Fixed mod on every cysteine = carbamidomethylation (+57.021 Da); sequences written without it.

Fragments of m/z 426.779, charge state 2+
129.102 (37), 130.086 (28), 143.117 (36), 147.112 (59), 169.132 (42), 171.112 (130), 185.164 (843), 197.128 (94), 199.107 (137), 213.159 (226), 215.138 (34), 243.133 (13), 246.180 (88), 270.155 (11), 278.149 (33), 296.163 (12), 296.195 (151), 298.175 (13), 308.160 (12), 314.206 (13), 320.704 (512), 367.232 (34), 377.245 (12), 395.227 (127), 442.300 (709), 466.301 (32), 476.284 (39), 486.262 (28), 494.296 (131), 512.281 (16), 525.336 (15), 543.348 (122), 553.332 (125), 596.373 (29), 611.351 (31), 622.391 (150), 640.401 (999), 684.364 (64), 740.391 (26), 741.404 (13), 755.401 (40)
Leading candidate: VLPTPVVK
Confidence: confident, 99%
Chemical formula: C41H73N9O10
Intensity explained: 88%
Backbone bonds with an ion: 6 of 7
Protein: Raftlin (RFTN1, Q14699)
Location: 407-414
Taxon: Homo sapiens
Measured neutral mass: 851.543 Da
Residues the ladder does not order: P5-V6
Ion assignments:
129.102 37 y1-H2O
130.086 28 y1-NH3
143.117 36 unassigned
147.112 59 y1
169.132 42 internal-PV-CO
171.112 130 internal-PT-CO
185.164 843 a2
197.128 94 internal-PV
199.107 137 internal-PT
213.159 226 b2
215.138 34 unassigned
243.133 13 unassigned
246.180 88 y2
270.155 11 unassigned
278.149 33 unassigned
296.163 12 unassigned
296.195 151 internal-PVV
298.175 13 internal-TPV
308.160 12 unassigned
314.206 13 unassigned
320.704 512 y6++
367.232 34 unassigned
377.245 12 y7++
395.227 127 internal-PTPV
442.300 709 y4
466.301 32 unassigned
476.284 39 unassigned
486.262 28 unassigned
494.296 131 internal-PTPVV
512.281 16 unassigned
525.336 15 y5-H2O
543.348 122 y5
553.332 125 unassigned
596.373 29 unassigned
611.351 31 unassigned
622.391 150 y6-H2O
640.401 999 y6
684.364 64 unassigned
740.391 26 unassigned
741.404 13 unassigned
755.401 40 unassigned

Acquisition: Sample: Homo sapiens. Dissociation method: HCD.